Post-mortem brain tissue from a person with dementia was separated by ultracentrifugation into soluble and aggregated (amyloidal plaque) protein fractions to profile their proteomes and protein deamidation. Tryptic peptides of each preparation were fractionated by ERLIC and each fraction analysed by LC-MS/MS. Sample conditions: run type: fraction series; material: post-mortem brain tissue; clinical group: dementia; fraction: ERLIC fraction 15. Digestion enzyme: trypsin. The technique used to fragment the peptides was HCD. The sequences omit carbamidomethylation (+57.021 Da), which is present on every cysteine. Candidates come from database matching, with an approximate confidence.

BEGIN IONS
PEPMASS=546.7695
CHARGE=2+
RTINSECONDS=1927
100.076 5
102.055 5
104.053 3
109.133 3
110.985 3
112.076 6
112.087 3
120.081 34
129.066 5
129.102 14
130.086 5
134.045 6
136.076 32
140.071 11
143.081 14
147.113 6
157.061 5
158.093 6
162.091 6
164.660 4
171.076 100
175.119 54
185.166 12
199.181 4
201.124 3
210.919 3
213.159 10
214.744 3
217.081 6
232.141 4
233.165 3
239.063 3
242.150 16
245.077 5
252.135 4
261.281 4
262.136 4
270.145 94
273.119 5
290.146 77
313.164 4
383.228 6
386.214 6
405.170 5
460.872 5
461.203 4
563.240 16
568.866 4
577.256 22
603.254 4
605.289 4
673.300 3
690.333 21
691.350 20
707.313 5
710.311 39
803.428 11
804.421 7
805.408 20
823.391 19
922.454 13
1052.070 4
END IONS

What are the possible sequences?
(+42.01)-QVLFSADDR
Assignment confidence: 0.99

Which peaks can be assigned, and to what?
ion	m/z
b(1)+	171.076
b(2)+	270.145
y(2)+	290.146
y(1)+	175.119
y(6)+	710.311
F immonium	120.081
y(7)+	823.391
a(2)+	242.150
y(5)+	563.240
a(1)+	143.081
y(8)+	922.454
VL-CO internal	185.166
VL internal	213.159
b(3)+	383.228
y(1)-NH3+	158.093
y(2)-NH3+	273.119
y(3)+	405.170
b(2)-H2O+	252.135
R-NH3 immonium	112.087

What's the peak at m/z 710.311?
Assignment for m/z 710.311: y(6)+, i.e. the last 6 residues (FSADDR), charge 1+.

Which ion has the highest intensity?
The peak at m/z 171.076 is assigned to b(1)+, which represents the first residue (Q), charge 1+.